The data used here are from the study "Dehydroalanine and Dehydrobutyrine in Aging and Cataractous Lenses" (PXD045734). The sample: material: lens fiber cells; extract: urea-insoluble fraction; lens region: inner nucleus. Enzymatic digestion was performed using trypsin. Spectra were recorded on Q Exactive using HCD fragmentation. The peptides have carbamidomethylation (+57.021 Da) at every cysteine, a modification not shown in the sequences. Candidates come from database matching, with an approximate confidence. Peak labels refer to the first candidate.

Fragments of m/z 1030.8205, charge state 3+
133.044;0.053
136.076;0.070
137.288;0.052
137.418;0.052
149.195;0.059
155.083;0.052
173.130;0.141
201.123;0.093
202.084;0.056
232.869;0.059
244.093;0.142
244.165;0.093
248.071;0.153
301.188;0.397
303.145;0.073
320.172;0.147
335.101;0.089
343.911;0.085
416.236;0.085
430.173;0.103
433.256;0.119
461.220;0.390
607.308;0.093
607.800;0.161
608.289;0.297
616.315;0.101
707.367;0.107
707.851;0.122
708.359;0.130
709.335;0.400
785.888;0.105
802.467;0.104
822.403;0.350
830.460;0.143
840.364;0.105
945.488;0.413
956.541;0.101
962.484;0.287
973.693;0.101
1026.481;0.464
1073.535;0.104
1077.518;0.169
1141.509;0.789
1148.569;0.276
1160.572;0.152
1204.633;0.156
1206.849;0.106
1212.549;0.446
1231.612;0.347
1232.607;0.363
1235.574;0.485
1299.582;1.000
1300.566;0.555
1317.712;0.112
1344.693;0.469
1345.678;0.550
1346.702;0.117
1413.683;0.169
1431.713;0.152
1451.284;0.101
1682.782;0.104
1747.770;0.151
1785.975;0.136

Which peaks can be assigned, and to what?
y2 +PK = 244.165; y3 +G = 301.188; y4 +C = 461.220; y5 +F = 608.289; y6 +T = 709.335; y9 +GM[Oxidation]L = 1026.481; y10 +D = 1141.509; y11 +A = 1212.549; y12 +S = 1299.582; b2 +YR = 320.172; b3 +L = 433.256; b7 = 830.460; b8 +D = 945.488; b9 +Q = 1073.535; b10 +S = 1160.572; b11 +A = 1231.612; b11²⁺ = 616.315; b12 +L = 1344.693; b13 +S = 1431.713; y9-CH4SO = 962.484; y12-CH4SO = 1235.574; b2-NH3 = 303.145; b3-NH3 = 416.236; b11-H2O²⁺ = 607.308; b11-NH3²⁺ = 607.800; b13-H2O²⁺ = 707.367; b13-NH3²⁺ = 707.851; internal-GP = 155.083; internal-LS-CO = 173.130; internal-LS = 201.123; internal-SN = 202.084; internal-DQ = 244.093; internal-SC = 248.071; internal-SCS = 335.101; Imm-C(cam) = 133.044; Imm-Y = 136.076; b13-NH3²⁺ isotope = 708.359; b11 isotope = 1232.607

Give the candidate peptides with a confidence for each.
YRLPSNVDQSALSCSLSADGM[Oxidation]LTFCGPK 99%

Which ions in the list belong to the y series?
y2, y3, y4, y5, y6, y9, y10, y11 and y12.

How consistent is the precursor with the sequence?
Referenced to the computed m/z of 1030.8158, the error is +4.5 ppm.